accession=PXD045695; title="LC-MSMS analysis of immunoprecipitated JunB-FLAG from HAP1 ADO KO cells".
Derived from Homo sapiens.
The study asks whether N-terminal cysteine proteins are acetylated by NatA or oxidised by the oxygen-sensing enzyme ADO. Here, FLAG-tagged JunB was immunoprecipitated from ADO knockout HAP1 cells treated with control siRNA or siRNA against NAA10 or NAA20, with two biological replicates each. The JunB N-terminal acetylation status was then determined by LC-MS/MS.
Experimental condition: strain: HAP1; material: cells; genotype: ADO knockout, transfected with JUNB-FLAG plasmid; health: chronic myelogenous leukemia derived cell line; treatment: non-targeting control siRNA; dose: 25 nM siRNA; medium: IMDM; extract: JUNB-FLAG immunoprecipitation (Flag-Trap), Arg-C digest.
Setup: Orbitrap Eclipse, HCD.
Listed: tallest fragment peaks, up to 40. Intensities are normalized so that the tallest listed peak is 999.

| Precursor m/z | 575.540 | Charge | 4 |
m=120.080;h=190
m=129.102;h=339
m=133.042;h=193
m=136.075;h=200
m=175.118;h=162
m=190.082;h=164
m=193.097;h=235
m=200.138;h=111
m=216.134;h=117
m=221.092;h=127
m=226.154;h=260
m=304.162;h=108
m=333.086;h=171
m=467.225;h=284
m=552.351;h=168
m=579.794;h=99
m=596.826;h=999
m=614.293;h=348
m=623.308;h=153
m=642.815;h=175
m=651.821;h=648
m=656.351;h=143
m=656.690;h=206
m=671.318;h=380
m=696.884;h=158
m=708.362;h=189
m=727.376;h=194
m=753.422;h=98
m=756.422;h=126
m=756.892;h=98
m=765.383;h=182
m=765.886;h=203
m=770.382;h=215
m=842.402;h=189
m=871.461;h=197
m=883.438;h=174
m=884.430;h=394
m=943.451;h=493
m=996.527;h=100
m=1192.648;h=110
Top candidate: DGC(cam)PKIVNLGSSKTDLFYER, near certain, 99%
Elemental formula: C100H159N27O33S | Monoisotopic mass: 2298.1314 Da | Explained intensity: 69% | Neutral mass: 2298.131 Da
Fragment matches: y11++ (651.821) | y7 (943.451) | b8 (884.430) | b6 (671.318) | y4 (614.293) | y3 (467.225) | int. PK (226.154) | b7 (770.382) | y17+++ isotope (656.690) | y13++ isotope (765.886) | imm Y (136.075) | y15++ (871.461) | y5 (727.376) | imm C(cam) (133.042) | imm F (120.080) | y12++ (708.362) | y6 (842.402) | y13++ (765.383) | y11-H2O++ (642.815) | b3 (333.086) | int. PKIVN (552.351) | y1 (175.118) | y10++ (623.308) | y17+++ (656.351) | int. SK (216.134) | y2 (304.162) | y9++ (579.794)